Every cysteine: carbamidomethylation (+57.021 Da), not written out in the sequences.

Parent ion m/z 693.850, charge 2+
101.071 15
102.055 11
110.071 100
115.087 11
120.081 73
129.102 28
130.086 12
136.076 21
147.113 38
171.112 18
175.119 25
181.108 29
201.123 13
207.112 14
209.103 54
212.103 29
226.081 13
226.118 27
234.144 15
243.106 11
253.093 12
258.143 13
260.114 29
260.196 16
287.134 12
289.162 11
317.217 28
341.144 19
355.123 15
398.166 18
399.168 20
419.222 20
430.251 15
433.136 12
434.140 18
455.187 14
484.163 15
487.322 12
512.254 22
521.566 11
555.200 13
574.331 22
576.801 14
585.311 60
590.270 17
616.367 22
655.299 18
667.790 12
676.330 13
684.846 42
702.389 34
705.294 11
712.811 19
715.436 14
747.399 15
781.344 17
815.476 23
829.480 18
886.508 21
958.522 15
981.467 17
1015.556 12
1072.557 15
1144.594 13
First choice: QNEEAIQSVVNR
Certainty: 0.99
Modified residues: none
Molecular formula: C56H95N19O22
Bond coverage: 8 of 11
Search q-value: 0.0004
Neutral mass: 1385.685 Da
What each peak is: 684.846 -> prec-H2O++, 702.389 -> y6+, 175.119 -> y1+, 815.476 -> y7+, 574.331 -> y5+, 886.508 -> y8+, 981.467 -> b9-H2O+, 355.123 -> b3-NH3+, 484.163 -> b4-NH3+, 101.071 -> a1+, 1144.594 -> y10+, 226.081 -> b2-NH3+, 555.200 -> b5-NH3+, 1015.556 -> y9+, 243.106 -> b2+, 289.162 -> y2+, 102.055 -> Imm-E

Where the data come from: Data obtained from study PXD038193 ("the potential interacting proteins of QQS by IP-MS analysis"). Species sampled: Arabidopsis thaliana. Peptides were produced with trypsin as the protease. Run on LTQ, fragmented with HCD.